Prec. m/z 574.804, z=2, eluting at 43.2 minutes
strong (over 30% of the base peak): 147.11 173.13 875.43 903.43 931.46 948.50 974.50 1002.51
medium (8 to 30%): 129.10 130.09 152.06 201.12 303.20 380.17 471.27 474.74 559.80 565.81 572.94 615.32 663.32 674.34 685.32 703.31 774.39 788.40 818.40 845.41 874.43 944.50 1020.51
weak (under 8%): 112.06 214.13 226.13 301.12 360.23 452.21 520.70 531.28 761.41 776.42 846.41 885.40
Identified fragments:
y1 +K	147.11
y3 +GV	303.20
y4 +G	360.23
y11	948.50
y11^2	474.74
y12^2 +I	531.28
b2 +SI	201.12
b5 +GGR	471.27
b7 +GS	615.32
b10 +SSG	846.41
b11 +G	903.43
b11^2	452.21
b12 +V	1002.51
y1-17	130.09
y10-17	874.43
y11-17	931.46
b8-17	685.32
b11-18	885.40
a2	173.13
a10	818.40
a11	875.43
a12	974.50
p-18^2	565.81
Interpretation: SIGGRGSSSGGVK, probability 0.99
Formula: C45H81N17O18 | Calculated monoisotopic mass: 1147.5945 Da | From protein: Keratin, type II cytoskeletal 1 (KRT1, P04264) | Taxon: Homo sapiens | Observed mass: 1147.593 Da | Termini: one end was not made by the enzyme

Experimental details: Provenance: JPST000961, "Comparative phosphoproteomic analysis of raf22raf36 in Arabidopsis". Organism(s): Arabidopsis thaliana. The proteins were cleaved with trypsin. The mass spectrometer used for acquisition was TripleTOF 5600.